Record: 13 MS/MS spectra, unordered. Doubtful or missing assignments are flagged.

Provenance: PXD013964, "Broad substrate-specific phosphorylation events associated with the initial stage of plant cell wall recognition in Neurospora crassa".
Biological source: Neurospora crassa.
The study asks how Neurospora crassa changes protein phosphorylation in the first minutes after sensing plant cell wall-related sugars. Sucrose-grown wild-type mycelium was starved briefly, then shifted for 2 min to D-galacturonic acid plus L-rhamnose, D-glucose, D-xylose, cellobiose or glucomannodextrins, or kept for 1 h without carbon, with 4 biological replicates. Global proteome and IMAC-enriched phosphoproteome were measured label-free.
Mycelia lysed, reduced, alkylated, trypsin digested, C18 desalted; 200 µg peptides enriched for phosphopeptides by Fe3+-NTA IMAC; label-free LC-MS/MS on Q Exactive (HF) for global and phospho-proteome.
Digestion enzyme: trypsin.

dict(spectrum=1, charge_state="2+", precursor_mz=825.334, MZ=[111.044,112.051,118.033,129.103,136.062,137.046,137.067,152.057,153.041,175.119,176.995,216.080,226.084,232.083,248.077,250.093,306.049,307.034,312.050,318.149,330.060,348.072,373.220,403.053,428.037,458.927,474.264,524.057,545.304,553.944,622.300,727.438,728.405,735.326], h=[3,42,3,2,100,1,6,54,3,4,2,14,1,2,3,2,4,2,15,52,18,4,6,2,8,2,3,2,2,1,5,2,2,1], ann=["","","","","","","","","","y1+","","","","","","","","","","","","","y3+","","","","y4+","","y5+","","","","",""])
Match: LS(+79.97)ESGGPSS(+79.97)AAATPTR at M+1
Certainty: 30%
Other possibilities: LSES(+79.97)GGPSS(+79.97)AAATPTR at M+1 (15%); LS(+79.97)ESGGPS(+79.97)SAAATPTR at M+1 (15%); LSES(+79.97)GGPS(+79.97)SAAATPTR at M+1 (5%)
Positional isomers that this scan does not fully resolve.
Measured neutral mass: 1648.653 Da (M+1 peak)

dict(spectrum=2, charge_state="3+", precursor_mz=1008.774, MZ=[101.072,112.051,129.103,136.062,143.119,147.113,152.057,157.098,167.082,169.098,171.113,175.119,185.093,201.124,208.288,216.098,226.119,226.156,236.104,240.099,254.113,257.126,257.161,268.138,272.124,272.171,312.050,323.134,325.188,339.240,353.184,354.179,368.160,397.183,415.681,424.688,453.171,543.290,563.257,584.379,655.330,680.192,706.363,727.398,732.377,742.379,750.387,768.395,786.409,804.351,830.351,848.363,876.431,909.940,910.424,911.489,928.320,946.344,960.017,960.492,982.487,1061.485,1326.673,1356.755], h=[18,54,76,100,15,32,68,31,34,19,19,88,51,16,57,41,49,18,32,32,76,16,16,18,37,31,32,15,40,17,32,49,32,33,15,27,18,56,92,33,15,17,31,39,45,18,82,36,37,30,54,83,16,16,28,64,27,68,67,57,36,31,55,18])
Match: unidentified
Measured neutral mass: 3023.300 Da

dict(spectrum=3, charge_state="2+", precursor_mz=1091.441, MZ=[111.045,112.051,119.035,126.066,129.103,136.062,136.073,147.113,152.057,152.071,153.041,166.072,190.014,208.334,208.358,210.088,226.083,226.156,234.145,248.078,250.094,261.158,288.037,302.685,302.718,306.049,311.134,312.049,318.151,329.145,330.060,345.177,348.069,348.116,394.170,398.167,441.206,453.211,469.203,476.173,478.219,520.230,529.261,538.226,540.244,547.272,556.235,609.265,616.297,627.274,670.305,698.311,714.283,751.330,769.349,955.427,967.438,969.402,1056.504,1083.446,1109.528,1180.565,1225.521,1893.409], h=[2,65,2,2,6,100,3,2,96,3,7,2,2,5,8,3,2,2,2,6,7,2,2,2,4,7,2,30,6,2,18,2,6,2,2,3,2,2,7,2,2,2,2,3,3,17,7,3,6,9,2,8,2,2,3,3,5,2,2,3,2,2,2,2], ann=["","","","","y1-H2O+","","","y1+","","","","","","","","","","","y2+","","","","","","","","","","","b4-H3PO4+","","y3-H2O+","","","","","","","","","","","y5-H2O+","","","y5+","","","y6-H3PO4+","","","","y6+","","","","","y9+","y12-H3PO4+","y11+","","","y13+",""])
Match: AS(+79.97)STTGSAAAAAAGGGPTS(+79.97)PSESK at M+1
Certainty: 25%
Other possibilities: ASS(+79.97)TTGSAAAAAAGGGPTS(+79.97)PSESK at M+1 (20%); ASST(+79.97)TGSAAAAAAGGGPTS(+79.97)PSESK at M+1 (15%); ASSTT(+79.97)GSAAAAAAGGGPTS(+79.97)PSESK at M+1 (15%)
Positional isomers that this scan does not fully resolve.
Measured neutral mass: 2180.867 Da (M+1 peak)

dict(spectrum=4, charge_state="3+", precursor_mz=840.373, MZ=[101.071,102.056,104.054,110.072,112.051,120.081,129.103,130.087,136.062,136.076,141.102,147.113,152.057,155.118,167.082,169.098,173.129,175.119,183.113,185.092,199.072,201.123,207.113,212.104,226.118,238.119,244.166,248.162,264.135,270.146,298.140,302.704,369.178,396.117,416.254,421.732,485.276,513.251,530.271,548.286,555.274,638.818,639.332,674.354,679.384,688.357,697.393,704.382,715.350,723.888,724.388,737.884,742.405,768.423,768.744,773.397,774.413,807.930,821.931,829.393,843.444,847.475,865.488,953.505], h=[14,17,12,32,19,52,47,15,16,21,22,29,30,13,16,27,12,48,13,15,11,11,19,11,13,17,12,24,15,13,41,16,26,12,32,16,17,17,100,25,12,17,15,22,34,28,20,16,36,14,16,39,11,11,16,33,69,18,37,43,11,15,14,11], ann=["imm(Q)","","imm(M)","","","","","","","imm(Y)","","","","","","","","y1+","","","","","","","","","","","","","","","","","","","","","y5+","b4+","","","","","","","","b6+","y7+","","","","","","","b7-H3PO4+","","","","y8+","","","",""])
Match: RLYDGVS(+79.97)PSTSMDSINGQPSGNR at M+1
Certainty: 75%
Measured neutral mass: 2518.097 Da (M+1 peak)

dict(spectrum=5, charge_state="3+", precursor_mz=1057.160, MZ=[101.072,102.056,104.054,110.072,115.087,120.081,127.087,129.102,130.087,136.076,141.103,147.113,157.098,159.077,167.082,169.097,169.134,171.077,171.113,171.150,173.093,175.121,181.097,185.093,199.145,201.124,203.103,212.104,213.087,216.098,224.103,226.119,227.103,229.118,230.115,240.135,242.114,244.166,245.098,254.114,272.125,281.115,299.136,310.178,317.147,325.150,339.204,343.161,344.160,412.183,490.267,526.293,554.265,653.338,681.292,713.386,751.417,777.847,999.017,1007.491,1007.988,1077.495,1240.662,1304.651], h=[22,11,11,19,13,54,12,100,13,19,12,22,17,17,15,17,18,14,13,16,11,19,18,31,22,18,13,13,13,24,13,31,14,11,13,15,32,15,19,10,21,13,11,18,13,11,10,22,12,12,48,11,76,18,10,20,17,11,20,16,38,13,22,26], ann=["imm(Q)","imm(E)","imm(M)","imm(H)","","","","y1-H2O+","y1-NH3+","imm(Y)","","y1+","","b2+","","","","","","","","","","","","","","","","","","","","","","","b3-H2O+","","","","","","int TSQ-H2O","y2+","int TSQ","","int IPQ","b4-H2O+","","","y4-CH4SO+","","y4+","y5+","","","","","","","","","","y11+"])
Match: ASTTSQLS(+79.97)VDLEDEHGIPQIGQQVPM(+15.99)YK at M+2
Certainty: 25%
Other possibilities: ASTTS(+79.97)QLSVDLEDEHGIPQIGQQVPM(+15.99)YK at M+2 (15%); AST(+79.97)TSQLSVDLEDEHGIPQIGQQVPM(+15.99)YK at M+2 (10%); ASTT(+79.97)SQLSVDLEDEHGIPQIGQQVPM(+15.99)YK at M+2 (5%)
Positional isomers that this scan does not fully resolve.
Measured neutral mass: 3168.458 Da (M+2 peak)

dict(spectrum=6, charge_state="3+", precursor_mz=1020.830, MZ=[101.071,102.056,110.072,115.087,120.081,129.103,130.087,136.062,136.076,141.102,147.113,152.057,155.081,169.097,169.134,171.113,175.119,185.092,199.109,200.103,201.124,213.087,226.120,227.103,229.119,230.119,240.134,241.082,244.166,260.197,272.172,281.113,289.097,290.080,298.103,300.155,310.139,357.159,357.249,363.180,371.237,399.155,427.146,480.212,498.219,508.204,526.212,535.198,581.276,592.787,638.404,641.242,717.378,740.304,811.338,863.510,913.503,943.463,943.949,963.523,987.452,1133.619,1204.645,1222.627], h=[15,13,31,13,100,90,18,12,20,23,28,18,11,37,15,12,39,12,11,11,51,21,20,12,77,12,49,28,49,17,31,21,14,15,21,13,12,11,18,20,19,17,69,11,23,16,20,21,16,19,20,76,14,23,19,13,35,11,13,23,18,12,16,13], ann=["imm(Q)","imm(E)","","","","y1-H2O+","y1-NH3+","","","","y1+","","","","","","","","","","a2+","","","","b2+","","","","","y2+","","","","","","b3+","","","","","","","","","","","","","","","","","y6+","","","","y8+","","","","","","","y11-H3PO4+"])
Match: VEAPAAEEKIEVSEEKPET(+79.97)PVAQEEIK at M+1
Certainty: 90%
PTMs: phosphorylation on T19
Intensity explained: 24%
Measured neutral mass: 3059.468 Da (M+1 peak)

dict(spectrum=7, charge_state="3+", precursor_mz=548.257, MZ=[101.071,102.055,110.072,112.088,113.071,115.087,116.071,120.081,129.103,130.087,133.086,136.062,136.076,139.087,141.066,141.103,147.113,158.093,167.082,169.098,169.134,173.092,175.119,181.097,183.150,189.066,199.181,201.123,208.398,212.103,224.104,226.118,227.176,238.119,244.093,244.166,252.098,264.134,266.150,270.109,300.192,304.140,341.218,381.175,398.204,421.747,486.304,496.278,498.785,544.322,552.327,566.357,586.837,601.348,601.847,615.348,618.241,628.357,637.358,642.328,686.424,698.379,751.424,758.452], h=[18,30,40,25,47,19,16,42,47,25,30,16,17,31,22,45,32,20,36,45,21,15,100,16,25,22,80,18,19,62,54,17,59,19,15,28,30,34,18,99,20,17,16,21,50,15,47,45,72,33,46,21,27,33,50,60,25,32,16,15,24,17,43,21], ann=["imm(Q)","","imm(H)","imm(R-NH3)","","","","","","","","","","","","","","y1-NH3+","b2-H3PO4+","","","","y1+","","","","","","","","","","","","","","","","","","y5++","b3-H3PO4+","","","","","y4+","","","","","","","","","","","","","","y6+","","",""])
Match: S(+79.97)PHGDSQPASIPITR
Certainty: 60%
Other possibilities: SPHGDS(+79.97)QPASIPITR (5%)
Positional isomers that this scan does not fully resolve.
Measured neutral mass: 1641.749 Da

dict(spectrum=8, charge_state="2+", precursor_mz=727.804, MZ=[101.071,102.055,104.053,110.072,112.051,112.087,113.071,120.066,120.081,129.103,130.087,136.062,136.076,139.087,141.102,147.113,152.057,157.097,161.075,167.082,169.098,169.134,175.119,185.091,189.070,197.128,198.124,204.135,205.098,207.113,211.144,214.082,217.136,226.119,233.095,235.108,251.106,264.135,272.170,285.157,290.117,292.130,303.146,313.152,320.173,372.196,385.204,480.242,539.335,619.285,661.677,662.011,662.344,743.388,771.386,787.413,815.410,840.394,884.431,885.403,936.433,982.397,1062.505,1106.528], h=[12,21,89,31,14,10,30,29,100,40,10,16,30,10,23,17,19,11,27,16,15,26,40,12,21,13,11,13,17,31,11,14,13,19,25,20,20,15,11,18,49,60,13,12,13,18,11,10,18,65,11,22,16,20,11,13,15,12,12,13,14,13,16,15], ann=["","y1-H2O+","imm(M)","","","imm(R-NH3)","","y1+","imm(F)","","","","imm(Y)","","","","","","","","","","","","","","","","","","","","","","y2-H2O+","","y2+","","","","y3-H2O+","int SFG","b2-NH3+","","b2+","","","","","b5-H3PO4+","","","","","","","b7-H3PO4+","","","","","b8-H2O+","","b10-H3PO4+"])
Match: YRETS(+79.97)PVSFGMT
Certainty: 80%
Other possibilities: YRET(+79.97)SPVSFGMT (5%)
Positional isomers that this scan does not fully resolve.
Measured neutral mass: 1453.593 Da

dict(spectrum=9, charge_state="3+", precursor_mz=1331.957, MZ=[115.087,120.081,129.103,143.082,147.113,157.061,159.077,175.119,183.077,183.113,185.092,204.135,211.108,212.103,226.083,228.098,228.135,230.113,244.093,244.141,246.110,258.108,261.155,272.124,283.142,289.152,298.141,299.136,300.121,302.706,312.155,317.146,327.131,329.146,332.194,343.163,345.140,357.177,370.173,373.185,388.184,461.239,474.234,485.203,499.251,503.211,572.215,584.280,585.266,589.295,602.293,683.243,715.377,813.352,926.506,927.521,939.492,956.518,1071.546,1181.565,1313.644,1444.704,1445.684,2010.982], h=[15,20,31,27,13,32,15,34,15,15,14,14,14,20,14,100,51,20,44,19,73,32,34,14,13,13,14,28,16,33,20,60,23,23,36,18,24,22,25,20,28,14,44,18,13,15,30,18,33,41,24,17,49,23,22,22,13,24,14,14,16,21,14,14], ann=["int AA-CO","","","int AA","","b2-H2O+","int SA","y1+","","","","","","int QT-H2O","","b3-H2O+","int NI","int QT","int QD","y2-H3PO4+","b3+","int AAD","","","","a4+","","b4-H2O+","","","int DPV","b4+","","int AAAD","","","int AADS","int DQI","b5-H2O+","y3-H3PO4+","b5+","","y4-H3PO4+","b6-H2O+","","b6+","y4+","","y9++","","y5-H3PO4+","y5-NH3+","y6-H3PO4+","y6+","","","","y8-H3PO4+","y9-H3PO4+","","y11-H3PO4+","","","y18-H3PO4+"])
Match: SSAAADSIANSNINTTHLDPVDAAIMNQDQIIQTES(+79.97)R at M+2
Certainty: 90%
PTMs: phosphorylation on S36
Intensity explained: 66%
Measured neutral mass: 3992.849 Da (M+2 peak)

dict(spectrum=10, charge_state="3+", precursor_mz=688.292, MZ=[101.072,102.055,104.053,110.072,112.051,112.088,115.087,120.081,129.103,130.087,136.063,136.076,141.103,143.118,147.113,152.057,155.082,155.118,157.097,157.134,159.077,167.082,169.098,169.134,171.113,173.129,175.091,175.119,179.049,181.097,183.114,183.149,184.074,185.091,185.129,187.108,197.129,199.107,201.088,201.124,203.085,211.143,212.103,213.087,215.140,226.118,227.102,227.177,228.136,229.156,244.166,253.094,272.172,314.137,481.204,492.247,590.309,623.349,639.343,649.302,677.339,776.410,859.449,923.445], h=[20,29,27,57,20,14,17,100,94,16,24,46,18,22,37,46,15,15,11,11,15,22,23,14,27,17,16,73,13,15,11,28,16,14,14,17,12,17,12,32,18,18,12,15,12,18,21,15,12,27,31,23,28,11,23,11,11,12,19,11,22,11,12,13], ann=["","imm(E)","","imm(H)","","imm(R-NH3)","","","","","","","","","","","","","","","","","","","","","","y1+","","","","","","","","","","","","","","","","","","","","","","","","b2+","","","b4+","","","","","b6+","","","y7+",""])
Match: HDIDPAET(+79.97)EDEAEILER at M+1
Certainty: 25%
Measured neutral mass: 2061.854 Da (M+1 peak)

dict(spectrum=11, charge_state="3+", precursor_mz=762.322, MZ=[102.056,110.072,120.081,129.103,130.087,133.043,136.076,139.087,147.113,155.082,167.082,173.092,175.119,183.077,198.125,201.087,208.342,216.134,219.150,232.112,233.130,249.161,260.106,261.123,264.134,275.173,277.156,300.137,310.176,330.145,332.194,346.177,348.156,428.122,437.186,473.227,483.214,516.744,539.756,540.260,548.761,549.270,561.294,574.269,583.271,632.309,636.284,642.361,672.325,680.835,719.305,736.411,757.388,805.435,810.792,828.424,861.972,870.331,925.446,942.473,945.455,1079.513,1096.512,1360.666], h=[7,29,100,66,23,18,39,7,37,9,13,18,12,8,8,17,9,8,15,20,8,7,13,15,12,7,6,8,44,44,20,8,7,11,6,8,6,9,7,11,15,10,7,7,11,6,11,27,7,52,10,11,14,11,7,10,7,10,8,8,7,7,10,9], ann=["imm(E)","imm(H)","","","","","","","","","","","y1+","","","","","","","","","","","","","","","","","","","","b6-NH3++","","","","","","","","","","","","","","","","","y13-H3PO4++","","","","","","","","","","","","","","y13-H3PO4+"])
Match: KHHHGDDS(+79.97)ITEGEETGGSRR
Certainty: 20%
Other possibilities: MES(+79.97)PEFSAGM(+15.99)RNQGPNGGPPK at M+1 (10%)
Measured neutral mass: 2283.944 Da

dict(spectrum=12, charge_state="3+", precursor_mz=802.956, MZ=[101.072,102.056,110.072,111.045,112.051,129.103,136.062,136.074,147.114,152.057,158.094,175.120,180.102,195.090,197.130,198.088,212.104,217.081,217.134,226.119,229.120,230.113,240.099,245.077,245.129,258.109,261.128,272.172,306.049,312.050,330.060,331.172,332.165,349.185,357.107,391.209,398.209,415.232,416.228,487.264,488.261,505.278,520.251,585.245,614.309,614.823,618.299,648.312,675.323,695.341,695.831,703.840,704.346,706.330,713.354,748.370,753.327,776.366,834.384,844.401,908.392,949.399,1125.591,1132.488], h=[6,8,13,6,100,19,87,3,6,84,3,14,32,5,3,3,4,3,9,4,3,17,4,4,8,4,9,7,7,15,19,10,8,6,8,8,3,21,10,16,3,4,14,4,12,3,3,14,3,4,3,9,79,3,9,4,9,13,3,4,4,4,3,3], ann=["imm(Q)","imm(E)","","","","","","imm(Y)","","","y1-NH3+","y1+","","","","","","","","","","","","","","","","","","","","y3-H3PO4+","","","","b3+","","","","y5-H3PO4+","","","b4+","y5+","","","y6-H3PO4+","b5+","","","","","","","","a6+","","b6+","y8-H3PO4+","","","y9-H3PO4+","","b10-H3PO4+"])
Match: RYAEQQGS(+79.97)DDEDESMGVSS(+79.97)R at M+1
Certainty: 40%
Other possibilities: RYAEQQGS(+79.97)DDEDESMGVS(+79.97)SR at M+1 (35%); RYAEQQGS(+79.97)DDEDES(+79.97)MGVSSR at M+1 (10%)
Positional isomers that this scan does not fully resolve.
Measured neutral mass: 2405.846 Da (M+1 peak)

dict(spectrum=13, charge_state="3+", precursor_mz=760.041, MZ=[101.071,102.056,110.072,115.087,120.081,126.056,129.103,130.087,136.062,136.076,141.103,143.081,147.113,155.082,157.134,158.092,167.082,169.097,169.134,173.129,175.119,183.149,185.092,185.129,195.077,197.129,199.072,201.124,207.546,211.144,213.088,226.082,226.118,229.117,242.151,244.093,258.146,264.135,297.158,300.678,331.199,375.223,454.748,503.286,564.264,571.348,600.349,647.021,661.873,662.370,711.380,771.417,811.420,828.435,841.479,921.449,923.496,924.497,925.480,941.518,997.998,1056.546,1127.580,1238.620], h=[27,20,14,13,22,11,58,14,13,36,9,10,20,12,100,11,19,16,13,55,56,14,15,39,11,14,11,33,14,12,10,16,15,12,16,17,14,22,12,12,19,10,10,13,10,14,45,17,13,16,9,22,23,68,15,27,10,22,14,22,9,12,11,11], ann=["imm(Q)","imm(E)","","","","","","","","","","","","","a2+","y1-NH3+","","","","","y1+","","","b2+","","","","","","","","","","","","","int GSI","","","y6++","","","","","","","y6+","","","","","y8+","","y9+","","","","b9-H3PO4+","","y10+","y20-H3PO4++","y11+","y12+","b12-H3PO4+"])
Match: AIES(+79.97)ARNSLQADIGGNPGSIAR at M+1
Certainty: 50%
Other possibilities: AIESARNS(+79.97)LQADIGGNPGSIAR at M+1 (45%)
Positional isomers that this scan does not fully resolve.
Measured neutral mass: 2277.101 Da (M+1 peak)